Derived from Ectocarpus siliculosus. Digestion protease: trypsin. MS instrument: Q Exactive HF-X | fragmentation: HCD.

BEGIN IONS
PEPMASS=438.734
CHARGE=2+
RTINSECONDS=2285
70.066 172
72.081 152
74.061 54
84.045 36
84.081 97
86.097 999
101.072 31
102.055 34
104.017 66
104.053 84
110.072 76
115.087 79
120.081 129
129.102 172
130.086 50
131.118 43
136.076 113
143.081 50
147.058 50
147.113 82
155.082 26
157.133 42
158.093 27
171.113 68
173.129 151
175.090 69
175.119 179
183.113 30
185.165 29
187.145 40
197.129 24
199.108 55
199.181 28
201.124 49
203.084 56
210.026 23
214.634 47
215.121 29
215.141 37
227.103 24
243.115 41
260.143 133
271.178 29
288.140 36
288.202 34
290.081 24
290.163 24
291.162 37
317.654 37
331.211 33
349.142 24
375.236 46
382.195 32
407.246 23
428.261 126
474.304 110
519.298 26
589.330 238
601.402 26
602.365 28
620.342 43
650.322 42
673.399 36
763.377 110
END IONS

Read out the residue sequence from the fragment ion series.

Converting the precursor at m/z 438.734 (2+) to neutral mass gives 875.453 Da.

y ladder (C-terminus first), start = water + proton (19.018):
y1 175.119: +156.101 = R
y2 288.202: +113.083 = L/I
y3 375.236: +87.034 = S
y4 474.304: +99.068 = V
y5 589.330: +115.026 = D
y? 763.377: +174.047 = a mass that would fit S + S
End of the y ladder to MH+: 113.08 = L/I

The steps fix L[174.047 Da]DVSLR, where a mass stands for residues that they leave open. I and L are not distinguished.

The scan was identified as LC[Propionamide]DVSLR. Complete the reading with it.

The gap of 174.047 is C[Propionamide], calculated 174.046.
Calculated mass 875.453 Da; observed 875.453 Da.

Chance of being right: 0.90
Ions assigned:
72.081	imm. V
86.097	imm. L/I
158.093	y1-NH3
173.129	internal SL-CO
175.119	y1
183.113	internal SL-H2O
201.124	internal SL
260.143	a2
271.178	y2-NH3
288.140	b2
288.202	y2
290.081	internal C[Propionamide]D
375.236	y3
382.195	y6^2
474.304	y4
589.330	y5
763.377	y6